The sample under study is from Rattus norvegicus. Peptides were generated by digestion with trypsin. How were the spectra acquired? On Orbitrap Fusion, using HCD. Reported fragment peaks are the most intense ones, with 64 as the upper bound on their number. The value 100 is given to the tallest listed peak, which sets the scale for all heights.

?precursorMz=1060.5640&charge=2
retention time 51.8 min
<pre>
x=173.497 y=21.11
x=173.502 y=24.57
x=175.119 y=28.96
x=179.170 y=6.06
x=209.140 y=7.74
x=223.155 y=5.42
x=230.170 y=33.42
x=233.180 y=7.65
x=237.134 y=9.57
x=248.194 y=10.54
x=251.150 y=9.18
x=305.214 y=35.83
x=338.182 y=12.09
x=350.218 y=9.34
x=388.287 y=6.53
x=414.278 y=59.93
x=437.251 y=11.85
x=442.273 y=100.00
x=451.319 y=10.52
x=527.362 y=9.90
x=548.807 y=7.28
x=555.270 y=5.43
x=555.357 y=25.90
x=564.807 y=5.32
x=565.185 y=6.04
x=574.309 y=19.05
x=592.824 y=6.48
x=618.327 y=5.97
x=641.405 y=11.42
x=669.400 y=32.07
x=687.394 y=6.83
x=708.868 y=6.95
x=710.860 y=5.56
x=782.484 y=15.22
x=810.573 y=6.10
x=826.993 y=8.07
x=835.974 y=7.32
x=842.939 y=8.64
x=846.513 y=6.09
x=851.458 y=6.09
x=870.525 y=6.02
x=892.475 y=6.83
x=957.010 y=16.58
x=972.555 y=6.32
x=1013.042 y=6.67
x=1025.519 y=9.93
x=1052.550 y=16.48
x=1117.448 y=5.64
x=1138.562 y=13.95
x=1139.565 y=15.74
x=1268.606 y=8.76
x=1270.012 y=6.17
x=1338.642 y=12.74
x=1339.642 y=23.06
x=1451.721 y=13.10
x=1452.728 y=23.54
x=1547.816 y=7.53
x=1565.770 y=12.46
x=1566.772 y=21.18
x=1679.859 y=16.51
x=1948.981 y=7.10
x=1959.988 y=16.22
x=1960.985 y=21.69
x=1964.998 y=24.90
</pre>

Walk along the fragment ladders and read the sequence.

Given a precursor m/z of 1060.5640 and a charge of 2+, the neutral mass equals 2119.113 Da.

With water plus a proton (19.018) as the starting point, the y ladder from the C-terminus reads:
y1 175.119: +156.101 = R
y2 338.182: +163.063 = Y
y3 437.251: +99.069 = V
y4 574.309: +137.058 = H
y5 687.394: +113.085 = L/I
y(n) 1138.562: +451.168 = a stretch of undetermined residues
y(n) 1338.642: +200.080 = a gap, perhaps A + E
y(n) 1451.721: +113.079 = L/I
y(n) 1565.770: +114.049 = N
Delta (MH+ - last y): 554.35 = a gap, perhaps H + L/I, after taking off the terminal +304.21

From the N-terminus, the b series, with one proton (1.007) as its origin:
b1 442.273: +441.266 = H with the terminal +304.21
b2 555.357: +113.084 = L/I
b3 669.400: +114.043 = N
b4 782.484: +113.084 = L/I

Combined: (tmtpro)-HLNL[200.080][451.168]LHVYR. These steps give only the mass of each gap. Read L as L or I.

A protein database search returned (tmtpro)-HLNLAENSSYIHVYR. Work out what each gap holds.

200.080 Da is AE, whose residues add up to 200.080.
451.168 Da is NSSY, whose residues add up to 451.170.
The peptide's calculated mass is 2119.114 Da.

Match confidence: almost certain
Assigned peaks: 175.119 y1 | 338.182 y2 | 437.251 y3 | 574.309 y4 | 687.394 y5 | 1138.562 y9 | 1338.642 y11 | 1451.721 y12 | 1565.770 y13 | 442.273 b1 | 555.357 b2 | 669.400 b3 | 782.484 b4 | 548.807 b7^2 | 414.278 a1 | 527.362 a2 | 641.405 a3 | 209.140 internal HV-CO | 223.155 internal IH-CO | 237.134 internal HV | 251.150 internal IH | 350.218 internal IHV | 305.214 whole tag | 1139.565 y9 M+1 | 1566.772 y13 M+1